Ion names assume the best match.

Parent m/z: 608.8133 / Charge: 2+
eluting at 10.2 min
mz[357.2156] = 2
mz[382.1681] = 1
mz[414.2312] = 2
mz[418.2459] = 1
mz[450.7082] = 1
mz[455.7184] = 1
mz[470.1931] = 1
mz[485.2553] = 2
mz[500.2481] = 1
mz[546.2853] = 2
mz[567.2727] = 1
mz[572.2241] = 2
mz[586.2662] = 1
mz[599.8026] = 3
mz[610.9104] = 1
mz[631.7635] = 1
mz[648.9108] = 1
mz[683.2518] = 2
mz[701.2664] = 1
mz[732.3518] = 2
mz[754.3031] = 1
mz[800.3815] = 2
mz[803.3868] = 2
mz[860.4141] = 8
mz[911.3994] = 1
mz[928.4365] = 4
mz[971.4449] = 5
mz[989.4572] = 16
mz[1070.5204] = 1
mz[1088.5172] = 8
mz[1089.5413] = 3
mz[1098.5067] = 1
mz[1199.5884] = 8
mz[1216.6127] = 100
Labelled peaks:
b3	357.2156
b4	414.2312
b9-H2O++	455.7184
b10++	500.2481
y5	546.2853
parent-H2O++	599.8026
y7	732.3518
b8	800.3815
y8	803.3868
y9	860.4141
b9-NH3	911.3994
b9	928.4365
y10-H2O	971.4449
y10	989.4572
b11	1070.5204
y11	1088.5172
parent	1216.6127
Best hit: KVEGAGEEQAAK, 99%
Modified residues: none | Elemental formula: C50H85N15O20 | Theoretical neutral mass: 1215.6095 Da | Intensity explained: 84% | Bond coverage: 10 of 11 | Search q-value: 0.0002 | Protein match: Neurofilament light polypeptide (NEFL, P07196) | Location: 529-540 | Species: Homo sapiens

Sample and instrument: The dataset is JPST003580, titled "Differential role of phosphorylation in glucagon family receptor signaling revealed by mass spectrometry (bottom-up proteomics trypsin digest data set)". Sample origin: Homo sapiens. Sample conditions: strain: FreeStyle 293-F; material: cells; treatment: glucagon (1-29); dose: 1 µM; time: 10 min. The peptides come from proteins digested with trypsin.